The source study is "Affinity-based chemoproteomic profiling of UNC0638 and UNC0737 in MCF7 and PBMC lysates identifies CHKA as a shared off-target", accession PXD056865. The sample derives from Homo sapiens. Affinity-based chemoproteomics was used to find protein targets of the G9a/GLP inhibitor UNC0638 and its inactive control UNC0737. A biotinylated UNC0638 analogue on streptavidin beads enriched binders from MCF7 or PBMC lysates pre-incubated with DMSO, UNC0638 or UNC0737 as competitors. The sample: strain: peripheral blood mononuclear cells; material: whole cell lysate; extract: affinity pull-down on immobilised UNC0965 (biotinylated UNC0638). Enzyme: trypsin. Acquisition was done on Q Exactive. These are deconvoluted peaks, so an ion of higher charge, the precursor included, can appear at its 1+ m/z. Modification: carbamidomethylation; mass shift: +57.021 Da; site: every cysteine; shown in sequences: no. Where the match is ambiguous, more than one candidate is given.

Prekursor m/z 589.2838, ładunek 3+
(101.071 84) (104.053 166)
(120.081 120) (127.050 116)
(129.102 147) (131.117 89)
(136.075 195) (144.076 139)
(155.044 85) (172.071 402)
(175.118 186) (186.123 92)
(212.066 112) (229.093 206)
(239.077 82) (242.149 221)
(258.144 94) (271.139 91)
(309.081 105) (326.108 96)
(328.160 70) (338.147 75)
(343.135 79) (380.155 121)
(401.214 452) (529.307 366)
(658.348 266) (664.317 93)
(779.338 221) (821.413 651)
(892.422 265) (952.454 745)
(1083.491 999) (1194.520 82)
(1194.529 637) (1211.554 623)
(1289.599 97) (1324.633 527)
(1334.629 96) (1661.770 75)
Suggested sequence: NGGNVLQMMYEKPER
Confidence in the match: 99%
Mods: none | Monoisotopic mass: 1764.8287 Da | Backbone bonds with an ion: 12 of 14 | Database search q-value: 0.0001 | Source protein: Deoxycytidine kinase (DCK, P27707) | Measured neutral mass: 1764.830 Da
Annotated peaks: 1083.491: y8, 952.454: y7, 821.413: y6, 1194.529: y9-NH3, 1211.554: y9, 1324.633: y10, 401.214: y3, 172.071: b2, 529.307: y4, 658.348: y5, 242.149: internal-LQ, 229.093: b3, 136.075: Y immonium, 175.118: y1, 104.053: M immonium, 144.076: a2, 212.066: b3-NH3, 326.108: b4-NH3, 258.144: internal-EK, 271.139: internal-GNV, 155.044: b2-NH3, 101.071: Q immonium, 343.135: b4, 328.160: internal-GGNV